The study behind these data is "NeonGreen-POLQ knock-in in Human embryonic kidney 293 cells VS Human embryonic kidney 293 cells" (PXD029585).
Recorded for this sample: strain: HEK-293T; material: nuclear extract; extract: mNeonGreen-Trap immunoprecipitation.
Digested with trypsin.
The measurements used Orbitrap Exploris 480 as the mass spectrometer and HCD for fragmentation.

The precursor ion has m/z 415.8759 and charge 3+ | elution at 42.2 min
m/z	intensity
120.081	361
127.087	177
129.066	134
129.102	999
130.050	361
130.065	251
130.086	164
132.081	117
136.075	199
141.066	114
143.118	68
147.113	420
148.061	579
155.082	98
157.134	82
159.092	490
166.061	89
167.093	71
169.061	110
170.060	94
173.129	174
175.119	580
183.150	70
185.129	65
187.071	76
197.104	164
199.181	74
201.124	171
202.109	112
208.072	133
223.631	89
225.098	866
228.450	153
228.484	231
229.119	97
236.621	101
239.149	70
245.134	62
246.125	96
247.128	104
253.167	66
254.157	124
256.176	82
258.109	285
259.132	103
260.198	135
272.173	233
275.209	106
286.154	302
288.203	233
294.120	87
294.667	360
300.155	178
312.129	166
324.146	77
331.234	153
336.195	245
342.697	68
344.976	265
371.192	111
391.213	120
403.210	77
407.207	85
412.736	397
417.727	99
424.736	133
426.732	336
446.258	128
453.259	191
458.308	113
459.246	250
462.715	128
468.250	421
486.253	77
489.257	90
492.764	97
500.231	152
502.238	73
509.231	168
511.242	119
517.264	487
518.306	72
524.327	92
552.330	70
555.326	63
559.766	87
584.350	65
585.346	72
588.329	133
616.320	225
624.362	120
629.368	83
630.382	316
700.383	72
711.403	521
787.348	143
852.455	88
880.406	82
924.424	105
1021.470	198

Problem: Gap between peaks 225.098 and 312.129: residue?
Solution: The two peaks differ by 87.031; this matches serine (S), residue mass 87.032.

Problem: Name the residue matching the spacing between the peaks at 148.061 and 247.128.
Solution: Gap 99.067: valine (V), residue mass 99.068.

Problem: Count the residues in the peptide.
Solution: 11 residues in total.

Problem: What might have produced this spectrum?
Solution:
1) SHSLKDLAM(+15.99)VE, firm

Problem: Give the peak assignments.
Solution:
* 225.098 = b2+
* 148.061 = y1+
* 130.050 = y1-H2O+
* 426.732 = b8++
* 312.129 = b3+
* 197.104 = a2+
* 391.213 = b7++
* 247.128 = y2+
* 417.727 = b8-H2O++
* 229.119 = y2-H2O+
* 852.455 = b8+
* 294.120 = b3-H2O+
* 407.207 = b4-H2O+
Likely interfering peptide: VRM(+15.99)NVLADALK (3+, m/z 415.90): y1+ 147.113, b2+ 256.176, y2+ 260.198, y3+ 331.234, b3+ 403.210, y4+ 446.258, b5+ 616.320, y6+ 630.382